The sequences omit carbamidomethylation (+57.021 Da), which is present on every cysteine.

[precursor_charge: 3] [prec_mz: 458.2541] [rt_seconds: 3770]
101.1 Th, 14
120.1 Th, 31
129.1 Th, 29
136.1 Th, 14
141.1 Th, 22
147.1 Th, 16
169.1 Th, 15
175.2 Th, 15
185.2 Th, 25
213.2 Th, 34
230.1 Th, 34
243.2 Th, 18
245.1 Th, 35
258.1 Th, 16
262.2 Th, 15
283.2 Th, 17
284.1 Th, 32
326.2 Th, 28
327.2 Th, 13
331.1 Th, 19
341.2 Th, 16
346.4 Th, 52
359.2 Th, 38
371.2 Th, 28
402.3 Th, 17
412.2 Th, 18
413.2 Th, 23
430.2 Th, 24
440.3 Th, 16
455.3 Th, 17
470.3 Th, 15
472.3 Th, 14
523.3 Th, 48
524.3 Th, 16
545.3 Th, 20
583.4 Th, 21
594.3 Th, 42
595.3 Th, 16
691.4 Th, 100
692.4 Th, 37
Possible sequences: {"VLLEQVPAGGFDK": 0.99}
Chemical formula: C63H101N15O19; Monoisotopic mass: 1371.7398 Da; Error: +0.5 ppm; Bond coverage: 9 of 12; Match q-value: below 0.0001; Source protein: Membrane protein, putative (TGME49_225730, A0A125YLN5); Residues: 104-116; Taxon: Toxoplasma gondii
Ion assignments: {"120.1": "imm F", "129.1": "y1-H2O", "147.1": "y1", "185.2": "a2", "213.2": "b2", "245.1": "y2-NH3", "262.2": "y2", "326.2": "b3", "346.4": "y7 2+", "455.3": "b4", "523.3": "y5", "583.4": "b5", "594.3": "y6", "595.3": "y6 iso1", "691.4": "y7", "692.4": "y7 iso1"}

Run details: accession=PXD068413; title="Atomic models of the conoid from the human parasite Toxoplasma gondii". This sample is of Toxoplasma gondii origin. The protease used was trypsin. Source instrument: Orbitrap Eclipse. The fragment scans are low resolution (about ±0.5 m/z).